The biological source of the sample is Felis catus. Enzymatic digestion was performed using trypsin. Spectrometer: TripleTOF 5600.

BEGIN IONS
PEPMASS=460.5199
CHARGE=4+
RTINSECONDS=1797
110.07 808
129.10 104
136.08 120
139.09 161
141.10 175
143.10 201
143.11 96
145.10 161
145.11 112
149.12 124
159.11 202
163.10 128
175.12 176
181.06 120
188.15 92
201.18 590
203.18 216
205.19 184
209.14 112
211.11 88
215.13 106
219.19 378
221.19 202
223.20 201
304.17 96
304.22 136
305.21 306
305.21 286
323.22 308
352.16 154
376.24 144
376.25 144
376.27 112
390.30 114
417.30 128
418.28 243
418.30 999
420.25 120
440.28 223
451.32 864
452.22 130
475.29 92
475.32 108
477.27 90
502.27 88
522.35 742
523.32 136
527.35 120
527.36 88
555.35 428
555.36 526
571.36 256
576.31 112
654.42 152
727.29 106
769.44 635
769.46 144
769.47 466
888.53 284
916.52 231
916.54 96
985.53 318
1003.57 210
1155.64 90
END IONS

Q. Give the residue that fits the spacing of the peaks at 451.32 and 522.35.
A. The observed gap, 71.03, agrees with the residue mass of alanine (A), 71.04.

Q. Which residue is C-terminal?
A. Lysine (K).

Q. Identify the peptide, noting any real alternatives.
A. [+304.2054]-IHVDFSQSVAK[+304.2054]
Est. probability: 99%

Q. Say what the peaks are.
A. 110.07 (Imm-H), 305.21 (tag ion), 352.16 (HVD internal), 418.30 (b1), 451.32 (y1), 522.35 (y2), 527.36 (a2), 555.36 (b2), 654.42 (b3), 769.46 (b4), 888.53 (a5), 916.52 (b5)

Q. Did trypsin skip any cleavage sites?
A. Missed cleavages: none.